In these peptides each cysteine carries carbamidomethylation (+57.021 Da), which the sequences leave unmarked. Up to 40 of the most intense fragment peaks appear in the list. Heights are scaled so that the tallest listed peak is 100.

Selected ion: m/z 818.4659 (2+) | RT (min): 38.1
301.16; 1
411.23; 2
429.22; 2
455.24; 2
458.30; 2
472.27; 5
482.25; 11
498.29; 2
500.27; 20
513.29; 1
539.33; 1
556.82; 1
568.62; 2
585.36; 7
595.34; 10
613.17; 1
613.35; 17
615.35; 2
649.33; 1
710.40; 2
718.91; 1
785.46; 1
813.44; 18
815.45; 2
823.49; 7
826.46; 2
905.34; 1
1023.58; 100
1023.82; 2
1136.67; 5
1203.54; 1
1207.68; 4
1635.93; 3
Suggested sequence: SLLDAIPIPGNSPITK, 90%
Modifications: none
Monoisotopic mass: 1634.9243 Da
Matched intensity: 89%
Bonds covered: 6 of 15
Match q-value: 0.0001
Protein's organism: Periconia digitata
Precursor neutral mass: 1634.917 Da
Cleavage: one end was not made by the enzyme
Residues whose order the peaks leave open: S1-D4, P9-S12, P13-K16
Assignments: y4 458.30 | y8 813.44 | y10 1023.58 | y11 1136.67 | y12 1207.68 | b5 500.27 | b6 613.35 | b7 710.40 | b8 823.49 | b4-H2O 411.23 | b5-H2O 482.25 | b6-H2O 595.34 | a5 472.27 | a6 585.36 | prec 1635.93

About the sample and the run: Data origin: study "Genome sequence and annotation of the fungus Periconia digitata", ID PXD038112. The sample was obtained from Periconia digitata. Sample conditions: strain: Y3 (CNCM I-4278); material: mycelium. Proteolytic enzyme: trypsin. Spectra from timsTOF Pro.